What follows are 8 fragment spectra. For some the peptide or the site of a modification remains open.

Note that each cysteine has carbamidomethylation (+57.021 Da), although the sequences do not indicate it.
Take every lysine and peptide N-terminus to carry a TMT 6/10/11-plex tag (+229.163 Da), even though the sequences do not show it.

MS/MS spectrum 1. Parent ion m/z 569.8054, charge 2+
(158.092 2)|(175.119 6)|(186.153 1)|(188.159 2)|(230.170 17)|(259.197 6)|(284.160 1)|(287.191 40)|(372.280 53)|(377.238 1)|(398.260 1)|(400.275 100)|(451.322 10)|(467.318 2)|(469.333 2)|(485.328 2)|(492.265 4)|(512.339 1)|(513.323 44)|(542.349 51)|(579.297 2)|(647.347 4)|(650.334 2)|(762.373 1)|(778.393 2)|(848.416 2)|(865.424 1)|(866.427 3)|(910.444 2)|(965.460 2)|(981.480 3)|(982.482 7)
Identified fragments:
mz,ion
175.119,y1 +R
647.347,y6
762.373,y7 +D
377.238,b1 +F
492.265,b2 +D
579.297,b3 +S
650.334,b4 +A
778.393,b5 +Q
865.424,b6 +S
158.092,y1-NH3
230.170,cleaved tag
What it could be:
* FDSAQSVR | 90%
Elemental formula: C46[13C]4H80N13[15N]O16
Backbone bonds with an ion: 7 of 7

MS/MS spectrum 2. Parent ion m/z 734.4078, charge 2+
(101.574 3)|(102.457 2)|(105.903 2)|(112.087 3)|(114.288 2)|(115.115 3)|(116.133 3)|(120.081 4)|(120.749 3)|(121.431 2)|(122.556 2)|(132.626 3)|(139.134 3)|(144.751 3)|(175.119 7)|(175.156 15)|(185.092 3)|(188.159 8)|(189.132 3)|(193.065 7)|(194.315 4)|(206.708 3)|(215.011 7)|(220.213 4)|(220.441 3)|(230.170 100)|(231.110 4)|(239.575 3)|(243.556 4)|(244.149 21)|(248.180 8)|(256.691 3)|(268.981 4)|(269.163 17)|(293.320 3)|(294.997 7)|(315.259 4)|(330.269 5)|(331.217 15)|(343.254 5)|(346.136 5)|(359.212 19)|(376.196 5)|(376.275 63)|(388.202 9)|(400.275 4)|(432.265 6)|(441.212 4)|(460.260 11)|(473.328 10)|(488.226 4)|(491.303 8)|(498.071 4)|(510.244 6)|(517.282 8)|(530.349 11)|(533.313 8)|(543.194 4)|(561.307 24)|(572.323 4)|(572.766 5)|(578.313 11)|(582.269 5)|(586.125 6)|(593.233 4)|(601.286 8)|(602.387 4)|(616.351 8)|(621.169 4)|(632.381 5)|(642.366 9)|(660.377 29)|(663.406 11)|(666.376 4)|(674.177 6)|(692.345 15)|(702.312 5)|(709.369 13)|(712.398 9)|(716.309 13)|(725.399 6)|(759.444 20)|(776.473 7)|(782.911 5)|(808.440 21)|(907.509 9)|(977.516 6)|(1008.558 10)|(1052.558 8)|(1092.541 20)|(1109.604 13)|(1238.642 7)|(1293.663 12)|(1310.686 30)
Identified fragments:
mz,ion
376.275,y1 +K
491.303,y2 +D
709.369,y3 +W[Dioxidation]
808.440,y4 +V
907.509,y5 +V
1008.558,y6 +T
1109.604,y7 +T
359.212,b1 +E
460.260,b2 +T
561.307,b3 +T
660.377,b4 +V
759.444,b5 +V
977.516,b6 +W[Dioxidation]
1092.541,b7 +D
692.345,y3-NH3
642.366,b4-H2O
331.217,a1
432.265,a2
533.313,a3
632.381,a4
725.399,precursor-H2O(2+)
230.170,cleaved tag
What it could be:
* ETTVVW[Dioxidation]DK | 90%
Elemental formula: C60[13C]8H108N12[15N]2O21
Backbone bonds with an ion: 7 of 7

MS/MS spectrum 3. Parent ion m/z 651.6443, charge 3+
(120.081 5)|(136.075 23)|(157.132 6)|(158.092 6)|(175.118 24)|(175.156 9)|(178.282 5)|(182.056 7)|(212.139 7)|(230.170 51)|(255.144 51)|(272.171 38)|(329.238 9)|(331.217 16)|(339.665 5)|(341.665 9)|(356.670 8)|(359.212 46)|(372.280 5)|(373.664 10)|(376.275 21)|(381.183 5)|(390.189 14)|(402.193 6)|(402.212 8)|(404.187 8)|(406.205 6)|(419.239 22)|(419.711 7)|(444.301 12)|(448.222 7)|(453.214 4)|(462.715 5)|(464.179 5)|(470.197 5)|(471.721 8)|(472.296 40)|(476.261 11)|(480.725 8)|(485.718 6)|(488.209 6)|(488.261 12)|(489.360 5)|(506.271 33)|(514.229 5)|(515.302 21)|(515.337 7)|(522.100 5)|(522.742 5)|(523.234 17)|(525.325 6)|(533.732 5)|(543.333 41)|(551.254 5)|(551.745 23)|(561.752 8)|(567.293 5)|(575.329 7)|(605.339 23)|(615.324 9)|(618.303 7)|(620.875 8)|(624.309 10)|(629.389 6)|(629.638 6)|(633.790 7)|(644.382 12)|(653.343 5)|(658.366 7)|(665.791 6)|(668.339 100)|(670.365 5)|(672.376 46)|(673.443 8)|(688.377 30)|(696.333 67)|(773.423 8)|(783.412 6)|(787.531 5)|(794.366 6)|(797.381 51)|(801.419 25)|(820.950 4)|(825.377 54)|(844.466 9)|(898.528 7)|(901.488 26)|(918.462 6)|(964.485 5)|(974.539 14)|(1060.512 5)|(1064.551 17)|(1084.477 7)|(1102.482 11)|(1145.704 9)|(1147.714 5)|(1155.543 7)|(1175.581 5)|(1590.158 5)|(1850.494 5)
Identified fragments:
mz,ion
175.118,y1 +R
272.171,y2 +P
419.239,y3 +F
506.271,y4 +S
605.339,y5 +V
359.212,b1 +E
472.296,b2 +I
543.333,b3 +A
696.333,b4 +E[Cation:Al]
825.377,b5 +E
1102.482,b8 +YGG
158.092,y1-NH3
255.144,y2-NH3
402.212,y3-NH3
488.261,y4-H2O
688.377,y6-CH4SO
844.466,y8-CH4SO
901.488,y9-CH4SO
1064.551,y10-CH4SO
525.325,b3-H2O
1084.477,b8-H2O
331.217,a1
444.301,a2
515.337,a3
668.339,a4
797.381,a5
120.081,immonium F
136.075,immonium Y
230.170,cleaved tag
What it could be:
* EIAEEYGGVM[Oxidation]VSFPR and an aluminium ion in place of three protons (+23.958 Da), position not fixed by the fragments | 90%

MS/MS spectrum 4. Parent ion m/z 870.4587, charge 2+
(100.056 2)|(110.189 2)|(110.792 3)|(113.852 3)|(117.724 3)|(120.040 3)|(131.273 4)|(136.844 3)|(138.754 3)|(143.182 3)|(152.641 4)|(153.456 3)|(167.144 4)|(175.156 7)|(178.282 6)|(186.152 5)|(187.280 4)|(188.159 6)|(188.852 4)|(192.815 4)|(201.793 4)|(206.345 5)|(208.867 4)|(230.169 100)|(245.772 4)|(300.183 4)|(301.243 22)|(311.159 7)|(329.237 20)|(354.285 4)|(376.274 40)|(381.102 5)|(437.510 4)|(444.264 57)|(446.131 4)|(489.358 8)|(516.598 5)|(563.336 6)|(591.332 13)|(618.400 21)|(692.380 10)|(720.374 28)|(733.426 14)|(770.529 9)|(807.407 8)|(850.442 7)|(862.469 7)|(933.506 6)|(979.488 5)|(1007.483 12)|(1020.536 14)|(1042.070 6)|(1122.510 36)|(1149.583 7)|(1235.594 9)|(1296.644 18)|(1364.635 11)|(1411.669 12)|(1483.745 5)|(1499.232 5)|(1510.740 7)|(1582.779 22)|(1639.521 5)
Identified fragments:
mz,ion
376.274,y1 +K
618.400,y3 +LE
733.426,y4 +D
862.469,y5 +E
933.506,y6 +A
1020.536,y7 +S
1149.583,y8 +E
1296.644,y9 +F
1411.669,y10 +D
329.237,b1 +V
444.264,b2 +D
591.332,b3 +F
720.374,b4 +E
807.407,b5 +S
1007.483,b7 +AE
1122.510,b8 +D
1235.594,b9 +L
1364.635,b10 +E
301.243,a1
563.336,a3
692.380,a4
979.488,a7
230.169,cleaved tag
What it could be:
* VDFESAEDLEK | 99%
Elemental formula: C71[13C]8H124N14[15N]2O27
Backbone bonds with an ion: 10 of 10

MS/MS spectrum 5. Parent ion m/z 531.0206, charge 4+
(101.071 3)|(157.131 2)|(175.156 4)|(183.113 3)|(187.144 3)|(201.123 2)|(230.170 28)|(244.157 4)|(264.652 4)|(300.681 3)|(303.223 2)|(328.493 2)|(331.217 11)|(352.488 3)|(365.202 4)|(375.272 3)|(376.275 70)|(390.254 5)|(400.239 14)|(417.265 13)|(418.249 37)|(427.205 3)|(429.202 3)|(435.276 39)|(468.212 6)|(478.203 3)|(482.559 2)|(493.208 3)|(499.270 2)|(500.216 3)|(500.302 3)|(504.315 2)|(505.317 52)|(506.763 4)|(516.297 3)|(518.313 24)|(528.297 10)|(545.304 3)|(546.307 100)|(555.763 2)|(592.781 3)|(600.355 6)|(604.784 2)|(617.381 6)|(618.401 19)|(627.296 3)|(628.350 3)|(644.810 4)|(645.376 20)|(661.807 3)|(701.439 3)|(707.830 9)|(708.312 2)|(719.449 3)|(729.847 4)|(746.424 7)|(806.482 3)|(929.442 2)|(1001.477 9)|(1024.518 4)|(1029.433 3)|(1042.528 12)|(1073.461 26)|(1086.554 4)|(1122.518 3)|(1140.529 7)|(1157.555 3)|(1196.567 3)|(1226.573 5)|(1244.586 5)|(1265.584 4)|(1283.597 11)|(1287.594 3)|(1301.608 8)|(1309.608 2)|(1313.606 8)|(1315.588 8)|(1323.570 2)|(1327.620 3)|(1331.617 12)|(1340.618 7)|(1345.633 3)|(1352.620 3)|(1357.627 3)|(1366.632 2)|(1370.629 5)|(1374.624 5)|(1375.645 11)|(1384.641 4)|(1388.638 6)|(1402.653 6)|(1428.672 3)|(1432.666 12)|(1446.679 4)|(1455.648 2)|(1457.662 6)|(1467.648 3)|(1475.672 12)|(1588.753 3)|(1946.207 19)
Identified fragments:
mz,ion
376.275,y1 +K
505.317,y2 +E
618.401,y3 +L
719.449,y4 +T
806.482,y5 +S
1086.554,y7 +LE[Cation:Ca]
644.810,y9(2+) +SD
1375.645,y10 +S
331.217,b1 +T
418.249,b2 +S
546.307,b3 +Q
645.376,b4 +V
746.424,b5 +T
1315.588,b10
244.157,y2-H2O(2+)
701.439,y4-H2O
592.781,y8-NH3(2+)
1357.627,y10-H2O
729.847,y11-H2O(2+)
400.239,b2-H2O
528.297,b3-H2O
628.350,b4-NH3
303.223,a1
390.254,a2
518.313,a3
617.381,a4
1287.594,a10
183.113,internal VT-H2O
201.123,internal VT
101.071,immonium Q
230.170,cleaved tag
What it could be:
* TSQVTSSDLESTLEK and a calcium ion in place of two protons (+37.947 Da), position not fixed by the fragments | 90%

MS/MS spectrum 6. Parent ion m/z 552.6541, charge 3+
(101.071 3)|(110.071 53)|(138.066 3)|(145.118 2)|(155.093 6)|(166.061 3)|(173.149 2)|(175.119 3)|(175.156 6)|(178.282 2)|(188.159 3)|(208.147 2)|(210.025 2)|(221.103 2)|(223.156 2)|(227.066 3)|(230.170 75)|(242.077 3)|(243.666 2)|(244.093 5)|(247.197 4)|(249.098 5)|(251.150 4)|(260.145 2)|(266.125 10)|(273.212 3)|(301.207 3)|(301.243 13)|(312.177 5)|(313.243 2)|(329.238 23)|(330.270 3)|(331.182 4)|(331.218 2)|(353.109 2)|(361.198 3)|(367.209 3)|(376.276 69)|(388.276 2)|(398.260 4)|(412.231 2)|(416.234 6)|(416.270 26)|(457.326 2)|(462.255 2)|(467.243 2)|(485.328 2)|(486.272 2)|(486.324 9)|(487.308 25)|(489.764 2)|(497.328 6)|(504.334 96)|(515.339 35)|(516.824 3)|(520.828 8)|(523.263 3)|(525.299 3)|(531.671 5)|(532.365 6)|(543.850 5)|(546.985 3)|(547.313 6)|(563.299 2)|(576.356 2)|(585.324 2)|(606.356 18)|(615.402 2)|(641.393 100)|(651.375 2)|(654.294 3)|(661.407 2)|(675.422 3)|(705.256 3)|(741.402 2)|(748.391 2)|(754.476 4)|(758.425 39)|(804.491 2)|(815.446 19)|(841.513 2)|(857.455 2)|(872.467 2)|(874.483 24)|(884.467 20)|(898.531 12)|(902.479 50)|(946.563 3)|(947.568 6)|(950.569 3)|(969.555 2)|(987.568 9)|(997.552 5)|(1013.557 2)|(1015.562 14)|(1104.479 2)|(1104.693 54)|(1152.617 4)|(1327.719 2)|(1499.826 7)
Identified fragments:
mz,ion
376.276,y1 +K
504.334,y2 +Q
641.393,y3 +H
754.476,y4 +I
841.513,y5 +S
898.531,y6 +G
1013.557,y7 +N[Deamidated]
1327.719,y10 +SVQ
329.238,b1 +V
416.270,b2 +S
515.339,b3 +V
758.425,b5 +QN[Deamidated]
815.446,b6 +G
902.479,b7 +S
1015.562,b8 +I
1152.617,b9 +H
486.324,y2-H2O
487.308,y2-NH3
398.260,b2-H2O
497.328,b3-H2O
741.402,b5-NH3
884.467,b7-H2O
997.552,b8-H2O
301.243,a1
388.276,a2
874.483,a7
987.568,a8
223.156,internal IH-CO
244.093,internal QN[Deamidated]
251.150,internal IH
266.125,internal HQ
101.071,immonium Q
110.071,immonium H
230.170,cleaved tag
What it could be:
* VSVQN[Deamidated]GSIHQK | 99%
Elemental formula: C66[13C]8H124N18[15N]2O22
Backbone bonds with an ion: 10 of 10

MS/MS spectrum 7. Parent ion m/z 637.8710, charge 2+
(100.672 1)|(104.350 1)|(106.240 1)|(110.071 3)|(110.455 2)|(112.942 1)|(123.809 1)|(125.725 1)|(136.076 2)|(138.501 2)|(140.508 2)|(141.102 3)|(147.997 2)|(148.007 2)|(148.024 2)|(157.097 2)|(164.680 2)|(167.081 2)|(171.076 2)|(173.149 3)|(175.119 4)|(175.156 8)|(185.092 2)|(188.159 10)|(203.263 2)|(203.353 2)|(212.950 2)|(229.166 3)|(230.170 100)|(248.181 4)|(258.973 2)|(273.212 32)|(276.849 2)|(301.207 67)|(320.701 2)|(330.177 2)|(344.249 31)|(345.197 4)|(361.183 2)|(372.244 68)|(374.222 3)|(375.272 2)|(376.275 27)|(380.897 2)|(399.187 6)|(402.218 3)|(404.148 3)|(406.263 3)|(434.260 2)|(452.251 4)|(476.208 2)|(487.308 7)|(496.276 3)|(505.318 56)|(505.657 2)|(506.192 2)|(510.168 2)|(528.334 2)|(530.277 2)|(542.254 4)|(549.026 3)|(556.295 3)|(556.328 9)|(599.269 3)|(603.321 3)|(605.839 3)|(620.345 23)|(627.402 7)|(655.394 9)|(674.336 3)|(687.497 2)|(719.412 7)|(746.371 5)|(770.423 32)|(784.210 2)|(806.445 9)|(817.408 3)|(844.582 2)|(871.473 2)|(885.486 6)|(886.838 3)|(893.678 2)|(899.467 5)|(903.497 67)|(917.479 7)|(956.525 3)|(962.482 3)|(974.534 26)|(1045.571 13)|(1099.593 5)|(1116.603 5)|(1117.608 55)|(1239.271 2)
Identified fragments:
mz,ion
376.275,y1 +K
505.318,y2 +E
620.345,y3 +D
719.412,y4 +V
806.445,y5 +S
903.497,y6 +P
452.251,y6(2+)
974.534,y7 +A
301.207,b1 +A
372.244,b2 +A
556.328,b4 +PS
655.394,b5 +V
770.423,b6 +D
899.467,b7 +E
487.308,y2-H2O
603.321,y3-NH3
885.486,y6-H2O
956.525,y7-H2O
273.212,a1
344.249,a2
528.334,a4
627.402,a5
871.473,a7
157.097,internal PS-CO
167.081,internal PS-H2O
185.092,internal PS
399.187,internal PSVD
230.170,cleaved tag
What it could be:
* AAPSVDEK | 99%
Elemental formula: C50[13C]8H97N11[15N]2O18
Backbone bonds with an ion: 7 of 7

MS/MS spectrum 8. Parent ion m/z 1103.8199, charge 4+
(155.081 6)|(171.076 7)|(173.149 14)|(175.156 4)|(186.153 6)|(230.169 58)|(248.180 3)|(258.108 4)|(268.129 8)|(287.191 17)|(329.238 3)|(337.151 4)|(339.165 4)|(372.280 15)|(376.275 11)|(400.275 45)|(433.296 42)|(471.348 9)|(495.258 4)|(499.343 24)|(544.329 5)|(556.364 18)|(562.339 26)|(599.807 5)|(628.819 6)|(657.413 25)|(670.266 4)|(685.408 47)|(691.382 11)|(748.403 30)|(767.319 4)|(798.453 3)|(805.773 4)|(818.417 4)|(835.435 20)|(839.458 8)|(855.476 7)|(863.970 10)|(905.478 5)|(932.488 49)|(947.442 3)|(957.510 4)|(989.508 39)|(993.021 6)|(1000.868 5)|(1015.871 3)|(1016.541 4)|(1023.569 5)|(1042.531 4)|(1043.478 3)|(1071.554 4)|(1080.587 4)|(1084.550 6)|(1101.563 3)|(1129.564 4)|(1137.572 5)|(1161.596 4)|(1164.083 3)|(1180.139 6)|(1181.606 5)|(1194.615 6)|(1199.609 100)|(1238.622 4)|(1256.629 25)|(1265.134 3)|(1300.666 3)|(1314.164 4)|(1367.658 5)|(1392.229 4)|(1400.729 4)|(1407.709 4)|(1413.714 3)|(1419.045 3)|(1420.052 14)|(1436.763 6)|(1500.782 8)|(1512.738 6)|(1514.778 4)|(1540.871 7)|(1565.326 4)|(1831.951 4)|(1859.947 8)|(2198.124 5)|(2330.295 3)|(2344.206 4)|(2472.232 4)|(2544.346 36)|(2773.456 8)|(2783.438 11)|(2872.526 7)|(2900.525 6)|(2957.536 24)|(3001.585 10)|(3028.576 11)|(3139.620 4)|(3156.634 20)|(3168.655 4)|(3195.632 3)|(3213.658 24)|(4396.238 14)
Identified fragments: no ion series assigned
What it could be: no peptide assigned

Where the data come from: This one is from Mus musculus. The enzyme used for digestion was trypsin. Data were collected on Orbitrap Fusion Lumos.